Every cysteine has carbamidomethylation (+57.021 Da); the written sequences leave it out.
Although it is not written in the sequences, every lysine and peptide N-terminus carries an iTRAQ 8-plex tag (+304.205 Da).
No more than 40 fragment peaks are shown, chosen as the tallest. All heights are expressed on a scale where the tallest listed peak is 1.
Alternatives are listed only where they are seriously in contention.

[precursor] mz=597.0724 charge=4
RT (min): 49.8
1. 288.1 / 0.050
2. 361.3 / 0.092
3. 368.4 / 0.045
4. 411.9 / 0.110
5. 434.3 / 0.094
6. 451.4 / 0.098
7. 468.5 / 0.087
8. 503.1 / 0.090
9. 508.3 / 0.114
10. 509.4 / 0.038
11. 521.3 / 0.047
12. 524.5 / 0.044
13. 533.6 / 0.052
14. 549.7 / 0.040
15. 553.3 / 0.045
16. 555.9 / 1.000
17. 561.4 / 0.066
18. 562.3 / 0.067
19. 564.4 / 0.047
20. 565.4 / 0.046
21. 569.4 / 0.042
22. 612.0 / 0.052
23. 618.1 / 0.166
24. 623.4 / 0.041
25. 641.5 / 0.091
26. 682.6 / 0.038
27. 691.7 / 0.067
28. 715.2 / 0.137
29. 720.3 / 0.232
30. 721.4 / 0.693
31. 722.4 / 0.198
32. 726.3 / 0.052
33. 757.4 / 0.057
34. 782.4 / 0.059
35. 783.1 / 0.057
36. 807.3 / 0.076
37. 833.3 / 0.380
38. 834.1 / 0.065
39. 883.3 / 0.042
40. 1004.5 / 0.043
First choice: ESAEPEGFADILSQKR
Reliability: 0.90
Modifications: only the fixed ones | Formula: C90[13C]14H169N27[15N]2O34 | Theoretical neutral mass: 2384.2797 Da | Precursor error: -8.0 ppm | Matched intensity: 72% | Precursor neutral mass: 2384.260 Da | Residues the ladder does not order: A3-E4, P5-E6, D10-I11, Q14-R16
Fragment assignments: 368.4 [y(3)++], 411.9 [y(4)++], 468.5 [y(5)++], 618.1 [y(8)++], 691.7 [y(9)++], 720.3 [y(10)++], 833.3 [y(12)++], 555.9 [y(12)+++], 434.3 [b(1)+], 521.3 [b(2)+], 721.4 [b(4)+], 361.3 [b(4)++], 1004.5 [b(7)+], 612.0 [b(9)++], 782.4 [b(12)++], 564.4 [a(3)+], 503.1 [b(2)-H2O+ or b(7)++], 722.4 [b(4)+ iso1]

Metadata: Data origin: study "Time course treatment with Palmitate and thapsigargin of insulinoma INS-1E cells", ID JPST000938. The material is from Rattus rattus. The sample: material: INS-1E insulinoma cells; strain: INS-1E. Enzyme: trypsin. Setup: LTQ Orbitrap Velos, CID. Low-resolution MS/MS; allow 0.5 m/z on fragment masses.